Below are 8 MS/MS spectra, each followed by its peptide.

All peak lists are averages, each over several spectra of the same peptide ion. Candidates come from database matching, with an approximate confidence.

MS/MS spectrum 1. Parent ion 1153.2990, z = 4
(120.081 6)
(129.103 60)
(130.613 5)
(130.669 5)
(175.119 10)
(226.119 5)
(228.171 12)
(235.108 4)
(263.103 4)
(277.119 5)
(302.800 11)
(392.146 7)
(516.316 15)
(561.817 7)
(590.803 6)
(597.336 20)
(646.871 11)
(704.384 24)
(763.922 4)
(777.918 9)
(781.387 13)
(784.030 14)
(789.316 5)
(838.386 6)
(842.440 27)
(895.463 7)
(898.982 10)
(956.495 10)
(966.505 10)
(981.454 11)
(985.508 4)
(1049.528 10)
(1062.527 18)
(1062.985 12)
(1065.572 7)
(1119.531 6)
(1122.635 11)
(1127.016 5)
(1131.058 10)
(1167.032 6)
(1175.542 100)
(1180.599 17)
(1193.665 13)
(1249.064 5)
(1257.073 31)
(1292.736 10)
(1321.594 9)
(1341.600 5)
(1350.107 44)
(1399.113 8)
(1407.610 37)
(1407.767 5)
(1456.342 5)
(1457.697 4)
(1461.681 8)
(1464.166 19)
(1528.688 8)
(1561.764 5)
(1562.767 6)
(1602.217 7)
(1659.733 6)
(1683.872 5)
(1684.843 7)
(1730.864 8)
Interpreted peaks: 175.12 = y1 +R, 516.32 = y4 +LVE, 1062.53 = y9, 1561.76 = y13, 781.39 = y13++, 981.45 = y17++, 1062.99 = y18++ +Y, 1127.02 = y19++ +Q, 1175.54 = y20++ +P, 784.03 = y20+++, 1257.07 = y21++ +Y, 838.39 = y21+++, 1321.59 = y22++ +E, 1350.11 = y23++ +G, 1407.61 = y24++ +D, 1464.17 = y25++ +I, 1528.69 = y26++ +E, 1602.22 = y27++ +F, 1659.73 = y28++ +D, 1461.68 = y38+++, 228.17 = b2 +VK, 1122.64 = b10, 561.82 = b10++, 1193.67 = b11 +A, 597.34 = b11++, 1292.74 = b12 +V, 646.87 = b12++, 1407.77 = b13 +D, 704.38 = b13++, 777.92 = b14++ +F, 1683.87 = b15 +E, 842.44 = b15++, 898.98 = b16++ +I, 956.50 = b17++ +D, 1049.53 = b19++ +GE, 1131.06 = b20++ +Y, 1167.03 = y20-NH3++, 1341.60 = y23-NH3++, 1399.11 = y24-NH3++, 226.12 = PQ internal, 235.11 = DF-CO internal, 263.10 = DF internal, 277.12 = FE internal, 392.15 = DFE internal, 120.08 = F immonium, 1562.77 = y13 M+1
What it could be:
1. VKPIRDENGLAVDFEIDGEYPQYGNNDERVDSIAC(cam)DLVER | fairly high, 90%
Modified residues: carbamidomethylation on C35 | Backbone bonds with an ion: 19 of 39

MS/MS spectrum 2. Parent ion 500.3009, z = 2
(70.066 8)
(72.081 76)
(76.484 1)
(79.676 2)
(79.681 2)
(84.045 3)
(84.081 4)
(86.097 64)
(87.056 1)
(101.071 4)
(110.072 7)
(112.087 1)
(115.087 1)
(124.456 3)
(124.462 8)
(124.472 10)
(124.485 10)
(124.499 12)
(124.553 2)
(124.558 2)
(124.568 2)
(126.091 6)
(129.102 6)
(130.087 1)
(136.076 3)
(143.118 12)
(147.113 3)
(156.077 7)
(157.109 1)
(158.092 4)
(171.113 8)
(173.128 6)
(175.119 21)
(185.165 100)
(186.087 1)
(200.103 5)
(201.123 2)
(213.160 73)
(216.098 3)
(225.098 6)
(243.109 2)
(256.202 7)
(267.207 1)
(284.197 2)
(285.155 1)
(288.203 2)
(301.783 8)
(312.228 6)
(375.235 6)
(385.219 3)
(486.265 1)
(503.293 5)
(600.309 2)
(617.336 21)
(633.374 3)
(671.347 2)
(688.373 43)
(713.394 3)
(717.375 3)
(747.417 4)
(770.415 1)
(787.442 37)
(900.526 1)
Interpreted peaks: 175.12 = y1 +R, 288.20 = y2 +L, 375.24 = y3 +S, 503.29 = y4 +Q, 617.34 = y5 +N, 688.37 = y6 +A, 787.44 = y7 +V, 900.53 = y8 +L, 213.16 = b2 +VL, 312.23 = b3 +V, 157.11 = y1-H2O, 158.09 = y1-NH3, 486.27 = y4-NH3, 600.31 = y5-NH3, 671.35 = y6-NH3, 770.42 = y7-NH3, 385.22 = y7-H2O++, 185.17 = a2, 143.12 = VA-CO internal, 171.11 = VA internal, 173.13 = SL-CO internal, 186.09 = AN internal, 201.12 = SL internal, 216.10 = QS internal, 243.11 = NQ internal, 284.20 = LVA internal, 285.16 = VAN internal, 72.08 = V immonium, 84.05 = Q-NH3 immonium, 86.10 = L/I immonium, 87.06 = N immonium, 101.07 = Q immonium, 112.09 = R-NH3 immonium
What it could be:
1. VLVANQSLR | high, 99%
Modified residues: none | Backbone bonds with an ion: 8 of 8

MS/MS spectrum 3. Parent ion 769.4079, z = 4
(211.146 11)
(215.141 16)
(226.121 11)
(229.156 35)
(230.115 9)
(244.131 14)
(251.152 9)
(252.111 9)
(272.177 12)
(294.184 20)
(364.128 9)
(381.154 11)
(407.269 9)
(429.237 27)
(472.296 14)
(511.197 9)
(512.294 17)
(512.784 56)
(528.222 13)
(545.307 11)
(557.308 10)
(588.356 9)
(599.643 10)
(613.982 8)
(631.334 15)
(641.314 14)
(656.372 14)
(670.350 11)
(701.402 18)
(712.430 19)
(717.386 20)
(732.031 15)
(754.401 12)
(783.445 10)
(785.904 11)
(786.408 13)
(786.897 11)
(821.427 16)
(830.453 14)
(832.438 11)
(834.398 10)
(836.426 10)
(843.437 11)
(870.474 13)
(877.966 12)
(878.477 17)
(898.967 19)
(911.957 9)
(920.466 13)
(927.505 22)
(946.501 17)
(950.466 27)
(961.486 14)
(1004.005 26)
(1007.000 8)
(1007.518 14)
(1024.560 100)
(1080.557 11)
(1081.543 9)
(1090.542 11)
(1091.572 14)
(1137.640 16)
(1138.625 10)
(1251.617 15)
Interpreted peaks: 294.18 = y2 +FK, 407.27 = y3 +L, 821.43 = y13++, 877.97 = y14++ +L, 946.50 = y15++ +H, 631.33 = y15+++, 1004.01 = y16++ +D, 1138.63 = b20++, 878.48 = y14++ M+1
What it could be:
1. VQATIAGKLWDHLEERFPLAYNDLFK | fairly high, 90%
Modified residues: none | Backbone bonds with an ion: 7 of 25

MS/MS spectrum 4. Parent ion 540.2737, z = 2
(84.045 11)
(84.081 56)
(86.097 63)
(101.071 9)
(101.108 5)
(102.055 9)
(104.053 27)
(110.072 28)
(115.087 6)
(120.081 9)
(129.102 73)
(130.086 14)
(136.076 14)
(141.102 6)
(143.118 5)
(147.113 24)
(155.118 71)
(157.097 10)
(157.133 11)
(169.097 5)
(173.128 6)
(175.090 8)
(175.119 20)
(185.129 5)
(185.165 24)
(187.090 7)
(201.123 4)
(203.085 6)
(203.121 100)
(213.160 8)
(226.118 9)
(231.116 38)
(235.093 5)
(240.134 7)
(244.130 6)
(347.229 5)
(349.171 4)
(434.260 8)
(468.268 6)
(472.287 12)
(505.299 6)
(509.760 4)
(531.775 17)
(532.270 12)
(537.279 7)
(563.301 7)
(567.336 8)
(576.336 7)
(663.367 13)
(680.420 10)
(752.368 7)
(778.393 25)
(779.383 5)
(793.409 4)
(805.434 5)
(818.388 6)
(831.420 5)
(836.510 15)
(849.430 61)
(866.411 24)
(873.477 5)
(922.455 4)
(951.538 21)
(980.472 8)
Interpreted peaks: 147.11 = y1 +K, 347.23 = y3 +SL, 434.26 = y4 +S, 505.30 = y5 +A, 576.34 = y6 +A, 663.37 = y7 +S, 778.39 = y8 +N(deam), 849.43 = y9 +A, 980.47 = y10 +M, 231.12 = b2 +VM, 129.10 = y1-H2O, 130.09 = y1-NH3, 831.42 = y9-H2O, 203.12 = a2, 173.13 = SL-CO internal, 175.09 = MA-CO internal, 201.12 = SL internal, 203.09 = MA internal, 84.08 = K-NH3 immonium, 86.10 = L/I immonium, 101.11 = K immonium, 104.05 = M immonium, 779.38 = y8 M+1
What it could be:
1. VMAN(deam)SAASSLK | high, 99%
Modified residues: deamidation on N4 | Backbone bonds with an ion: 9 of 10

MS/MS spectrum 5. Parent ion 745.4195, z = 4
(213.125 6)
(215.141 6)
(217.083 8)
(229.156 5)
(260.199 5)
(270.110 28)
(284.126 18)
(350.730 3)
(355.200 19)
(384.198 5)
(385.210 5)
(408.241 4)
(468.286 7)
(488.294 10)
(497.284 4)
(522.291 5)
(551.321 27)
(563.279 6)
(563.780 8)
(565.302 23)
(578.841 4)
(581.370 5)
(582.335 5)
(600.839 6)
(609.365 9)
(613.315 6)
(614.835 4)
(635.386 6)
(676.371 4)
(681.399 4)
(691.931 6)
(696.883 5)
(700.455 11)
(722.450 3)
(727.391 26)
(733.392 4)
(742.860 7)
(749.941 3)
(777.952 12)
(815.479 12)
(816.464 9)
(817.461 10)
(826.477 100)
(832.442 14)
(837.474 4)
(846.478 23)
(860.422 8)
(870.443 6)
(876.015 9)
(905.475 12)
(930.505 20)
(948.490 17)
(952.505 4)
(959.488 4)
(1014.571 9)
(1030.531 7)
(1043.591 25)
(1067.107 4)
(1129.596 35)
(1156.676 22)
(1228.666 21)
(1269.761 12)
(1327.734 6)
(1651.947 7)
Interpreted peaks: 260.20 = y2 +LK, 700.46 = y6, 350.73 = y6++, 815.48 = y7 +D, 408.24 = y7++, 930.51 = y8 +D, 1043.59 = y9 +L, 1156.68 = y10 +L, 578.84 = y10++, 1269.76 = y11 +L, 635.39 = y11++, 691.93 = y12++ +I, 777.95 = y14++ +GD, 1651.95 = y15 +P, 826.48 = y15++, 551.32 = y15+++, 876.02 = y16++ +V, 1067.11 = y20++, 385.21 = b4, 676.37 = b6 +YK, 733.39 = b7 +G, 846.48 = b8 +L, 1014.57 = b10 +PA, 1129.60 = b11 +D, 565.30 = b11++, 1228.67 = b12 +V, 614.84 = b12++, 1327.73 = b13 +V, 270.11 = PGD internal, 284.13 = PAD internal, 609.37 = PGDILL internal
What it could be:
1. VGIDYKGLPADVVPGDILLLDDGRVQLK | high, 99%
Modified residues: none | Backbone bonds with an ion: 17 of 27

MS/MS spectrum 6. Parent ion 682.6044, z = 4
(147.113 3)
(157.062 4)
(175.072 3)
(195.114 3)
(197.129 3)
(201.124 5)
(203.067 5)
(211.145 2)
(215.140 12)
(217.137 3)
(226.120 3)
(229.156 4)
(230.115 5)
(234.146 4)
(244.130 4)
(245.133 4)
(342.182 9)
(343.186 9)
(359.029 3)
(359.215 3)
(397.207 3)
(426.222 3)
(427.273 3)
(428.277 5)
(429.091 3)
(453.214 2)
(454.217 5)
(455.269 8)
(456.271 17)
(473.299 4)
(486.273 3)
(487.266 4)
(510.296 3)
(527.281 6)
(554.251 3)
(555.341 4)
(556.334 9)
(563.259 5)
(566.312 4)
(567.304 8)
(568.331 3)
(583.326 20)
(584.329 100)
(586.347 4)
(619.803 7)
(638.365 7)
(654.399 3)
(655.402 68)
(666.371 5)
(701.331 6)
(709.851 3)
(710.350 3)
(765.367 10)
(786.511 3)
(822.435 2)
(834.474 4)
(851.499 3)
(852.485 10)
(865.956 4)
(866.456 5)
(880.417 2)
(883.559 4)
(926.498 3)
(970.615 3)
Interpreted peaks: 147.11 = y1 +K, 786.51 = y7, 883.56 = y8 +P, 970.62 = y9 +S, 563.26 = b10++, 619.80 = b11++ +L, 701.33 = b12++ +Y, 765.37 = b13++ +Q, 554.25 = b10-H2O++
What it could be:
1. VDRGNDMISHLYQPMSPSVLNLIK | fairly high, 90%
Modified residues: none | Backbone bonds with an ion: 8 of 23

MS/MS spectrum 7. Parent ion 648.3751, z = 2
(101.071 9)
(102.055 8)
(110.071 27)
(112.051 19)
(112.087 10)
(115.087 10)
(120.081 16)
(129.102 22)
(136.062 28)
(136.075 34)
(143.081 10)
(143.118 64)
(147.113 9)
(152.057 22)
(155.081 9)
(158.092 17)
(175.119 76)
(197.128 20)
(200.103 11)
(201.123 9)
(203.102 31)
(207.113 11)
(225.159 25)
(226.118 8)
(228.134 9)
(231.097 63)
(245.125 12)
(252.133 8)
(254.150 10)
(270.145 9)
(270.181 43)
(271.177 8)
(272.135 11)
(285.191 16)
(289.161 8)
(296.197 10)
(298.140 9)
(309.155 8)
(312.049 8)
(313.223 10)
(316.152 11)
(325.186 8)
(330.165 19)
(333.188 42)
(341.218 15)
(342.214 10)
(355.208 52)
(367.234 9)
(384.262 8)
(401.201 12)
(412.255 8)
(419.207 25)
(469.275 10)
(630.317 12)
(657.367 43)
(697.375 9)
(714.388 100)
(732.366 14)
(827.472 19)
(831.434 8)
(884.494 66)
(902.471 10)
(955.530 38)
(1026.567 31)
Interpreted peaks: 175.12 = y1 +R, 289.16 = y2 +N, 657.37 = y6, 714.39 = y7 +G, 827.47 = y8 +I, 884.49 = y9 +G, 955.53 = y10 +A, 1026.57 = y11 +A, 270.18 = b3 +VAV, 341.22 = b4 +A, 412.26 = b5 +A, 469.28 = b6 +G, 158.09 = y1-NH3, 272.14 = y2-NH3, 143.12 = a2, 313.22 = a4, 384.26 = a5, 115.09 = AA-CO internal, 143.08 = AA internal, 155.08 = GP internal, 200.10 = AAG internal, 201.12 = TV internal, 226.12 = GPA internal, 228.13 = GIG internal, 252.13 = PAT-H2O internal, 270.15 = PAT internal, 325.19 = GIGP internal, 112.09 = R-NH3 immonium
What it could be:
1. VAVAAGIGPATVNR | high, 99%
Modified residues: none | Backbone bonds with an ion: 8 of 13

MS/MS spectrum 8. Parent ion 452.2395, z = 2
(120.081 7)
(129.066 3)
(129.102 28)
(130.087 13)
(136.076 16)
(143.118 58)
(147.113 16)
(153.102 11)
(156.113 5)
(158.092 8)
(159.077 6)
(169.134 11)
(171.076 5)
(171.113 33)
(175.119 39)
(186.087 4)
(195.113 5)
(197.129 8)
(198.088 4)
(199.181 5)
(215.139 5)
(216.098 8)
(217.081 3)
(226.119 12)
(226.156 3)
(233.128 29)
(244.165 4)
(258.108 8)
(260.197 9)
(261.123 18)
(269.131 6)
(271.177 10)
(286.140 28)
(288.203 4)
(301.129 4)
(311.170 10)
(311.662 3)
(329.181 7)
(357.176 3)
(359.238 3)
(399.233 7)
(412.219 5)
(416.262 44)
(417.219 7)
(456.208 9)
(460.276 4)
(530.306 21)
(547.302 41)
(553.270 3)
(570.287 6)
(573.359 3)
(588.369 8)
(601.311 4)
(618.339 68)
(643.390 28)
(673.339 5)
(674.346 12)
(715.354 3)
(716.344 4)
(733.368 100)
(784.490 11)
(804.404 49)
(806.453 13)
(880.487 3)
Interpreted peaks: 175.12 = y1 +R, 288.20 = y2 +L, 359.24 = y3 +A, 416.26 = y4 +G, 547.30 = y5 +M, 618.34 = y6 +A, 733.37 = y7 +D, 804.40 = y8 +A, 171.11 = b2 +VA, 286.14 = b3 +D, 357.18 = b4 +A, 158.09 = y1-NH3, 271.18 = y2-NH3, 399.23 = y4-NH3, 601.31 = y6-NH3, 715.35 = y7-H2O, 716.34 = y7-NH3, 153.10 = b2-H2O, 143.12 = a2, 329.18 = a4, 129.07 = GA internal, 258.11 = ADA internal
What it could be:
1. VADAMGALR | high, 99%
Modified residues: none | Backbone bonds with an ion: 8 of 8

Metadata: Sample species: Escherichia coli. Fragmented by HCD.